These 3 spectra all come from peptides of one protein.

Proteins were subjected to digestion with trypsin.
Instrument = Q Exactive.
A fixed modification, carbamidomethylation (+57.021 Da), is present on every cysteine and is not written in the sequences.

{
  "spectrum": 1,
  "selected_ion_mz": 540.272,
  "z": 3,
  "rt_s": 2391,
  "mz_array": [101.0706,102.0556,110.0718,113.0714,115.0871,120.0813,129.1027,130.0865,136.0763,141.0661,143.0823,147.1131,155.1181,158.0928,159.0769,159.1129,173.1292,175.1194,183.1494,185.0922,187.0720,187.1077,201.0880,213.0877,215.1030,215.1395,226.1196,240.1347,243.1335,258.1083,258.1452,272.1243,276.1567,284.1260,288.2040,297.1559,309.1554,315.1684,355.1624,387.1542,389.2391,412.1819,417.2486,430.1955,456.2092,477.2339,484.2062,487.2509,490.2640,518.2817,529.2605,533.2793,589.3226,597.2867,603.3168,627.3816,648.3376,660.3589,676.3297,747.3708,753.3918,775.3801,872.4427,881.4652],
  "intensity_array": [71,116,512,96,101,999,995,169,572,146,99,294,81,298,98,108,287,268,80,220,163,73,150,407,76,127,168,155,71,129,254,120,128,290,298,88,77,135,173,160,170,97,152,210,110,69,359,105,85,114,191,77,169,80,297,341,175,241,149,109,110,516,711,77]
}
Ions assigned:
* 147.1131 = y1 +K
* 276.1567 = y2 +E
* 389.2391 = y3 +I
* 518.2817 = y4 +E
* 589.3226 = y5 +A
* 660.3589 = y6 +A
* 775.3801 = y7 +D
* 872.4427 = y8 +P
* 187.0720 = b2 +GE
* 315.1684 = b3 +K
* 430.1955 = b4 +D
* 529.2605 = b5 +V
* 676.3297 = b6 +F
* 747.3708 = b7 +A
* 129.1027 = y1-H2O
* 130.0865 = y1-NH3
* 258.1452 = y2-H2O
* 297.1559 = b3-H2O
* 412.1819 = b4-H2O
* 159.0769 = a2
* 648.3376 = a6
* 258.1083 = internal-DAA
* 272.1243 = internal-AAE
* 284.1260 = internal-APD
* 355.1624 = internal-APDA
* 387.1542 = internal-DAAE
* 484.2062 = internal-PDAAE
* 490.2640 = internal-KDVF
* 597.2867 = internal-PDAAEI
* 102.0556 = imm E
* 120.0813 = imm F
Top hit: GEKDVFAPDAAEIEK (confident, 99%)

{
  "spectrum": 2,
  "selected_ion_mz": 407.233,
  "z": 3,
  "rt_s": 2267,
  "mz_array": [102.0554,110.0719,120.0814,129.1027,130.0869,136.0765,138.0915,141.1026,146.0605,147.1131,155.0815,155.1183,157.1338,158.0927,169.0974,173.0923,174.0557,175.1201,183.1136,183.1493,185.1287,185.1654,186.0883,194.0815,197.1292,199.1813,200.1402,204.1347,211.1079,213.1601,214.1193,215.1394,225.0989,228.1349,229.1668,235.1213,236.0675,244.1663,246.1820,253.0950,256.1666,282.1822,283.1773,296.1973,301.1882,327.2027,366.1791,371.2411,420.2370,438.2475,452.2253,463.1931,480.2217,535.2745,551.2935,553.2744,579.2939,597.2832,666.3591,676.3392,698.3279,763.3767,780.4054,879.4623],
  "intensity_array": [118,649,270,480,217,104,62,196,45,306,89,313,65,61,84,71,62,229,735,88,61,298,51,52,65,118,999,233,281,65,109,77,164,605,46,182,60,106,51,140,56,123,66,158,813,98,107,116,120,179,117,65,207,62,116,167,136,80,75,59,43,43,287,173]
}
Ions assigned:
* 147.1131 = y1 +K
* 204.1347 = y2 +G
* 301.1882 = y3 +P
* 438.2475 = y4 +H
* 553.2744 = y5 +D
* 666.3591 = y6 +I
* 780.4054 = y7 +N
* 879.4623 = y8 +V
* 228.1349 = b2 +LN
* 129.1027 = y1-H2O
* 130.0869 = y1-NH3
* 283.1773 = y3-H2O
* 420.2370 = y4-H2O
* 763.3767 = y7-NH3
* 211.1079 = b2-NH3
* 200.1402 = a2
* 155.0815 = internal-PG
* 185.1654 = internal-IV-CO
* 213.1601 = internal-IV
* 214.1193 = internal-VN
* 225.0989 = internal-DH-CO
* 235.1213 = internal-HP
* 253.0950 = internal-DH
* 327.2027 = internal-NIV
* 366.1791 = internal-IDH
* 480.2217 = internal-NIDH
* 110.0719 = imm H
Top hit: LNIVNIDHPGK (confident, 99%)

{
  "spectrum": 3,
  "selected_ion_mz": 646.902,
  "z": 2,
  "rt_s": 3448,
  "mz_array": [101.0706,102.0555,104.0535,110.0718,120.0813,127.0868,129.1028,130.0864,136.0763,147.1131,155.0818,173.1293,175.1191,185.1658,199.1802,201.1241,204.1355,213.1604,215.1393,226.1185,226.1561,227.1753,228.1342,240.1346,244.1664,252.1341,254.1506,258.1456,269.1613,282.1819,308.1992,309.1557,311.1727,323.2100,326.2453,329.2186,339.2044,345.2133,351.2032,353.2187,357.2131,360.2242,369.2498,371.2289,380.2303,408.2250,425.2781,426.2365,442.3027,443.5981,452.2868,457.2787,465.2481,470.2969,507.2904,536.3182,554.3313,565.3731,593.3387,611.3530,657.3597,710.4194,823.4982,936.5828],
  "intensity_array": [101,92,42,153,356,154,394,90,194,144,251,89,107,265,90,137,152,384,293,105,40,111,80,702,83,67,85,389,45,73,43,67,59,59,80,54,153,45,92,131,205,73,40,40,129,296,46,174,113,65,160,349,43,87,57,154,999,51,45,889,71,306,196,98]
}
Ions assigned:
* 147.1131 = y1 +K
* 204.1355 = y2 +G
* 360.2242 = y4 +GV
* 457.2787 = y5 +P
* 554.3313 = y6 +P
* 611.3530 = y7 +G
* 710.4194 = y8 +V
* 823.4982 = y9 +L
* 936.5828 = y10 +L
* 258.1456 = b3 +GSI
* 357.2131 = b4 +V
* 470.2969 = b5 +L
* 129.1028 = y1-H2O
* 130.0864 = y1-NH3
* 240.1346 = b3-H2O
* 339.2044 = b4-H2O
* 452.2868 = b5-H2O
* 565.3731 = b6-H2O
* 329.2186 = a4
* 442.3027 = a5
* 127.0868 = internal-GP-CO
* 155.0818 = internal-GP
* 173.1293 = internal-SI-CO
* 185.1658 = internal-IV-CO
* 199.1802 = internal-LL-CO
* 201.1241 = internal-SI
* 213.1604 = internal-IV
* 227.1753 = internal-LL
* 252.1341 = internal-GPP
* 254.1506 = internal-VGP
* 309.1557 = internal-GPPG
* 311.1727 = internal-PGVG
* 326.2453 = internal-IVL
* 351.2032 = internal-VGPP
* 408.2250 = internal-PPGVG
Top hit: GSIVLLVGPPGVGK (confident, 99%)

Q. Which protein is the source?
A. Lon protease (lon, A0AA87NS96, Treponema medium).

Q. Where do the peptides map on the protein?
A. LNIVNIDHPGK (185-195), GSIVLLVGPPGVGK (381-394), GEKDVFAPDAAEIEK (598-612).

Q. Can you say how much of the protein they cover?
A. In residues: 40 of 811, or 5%.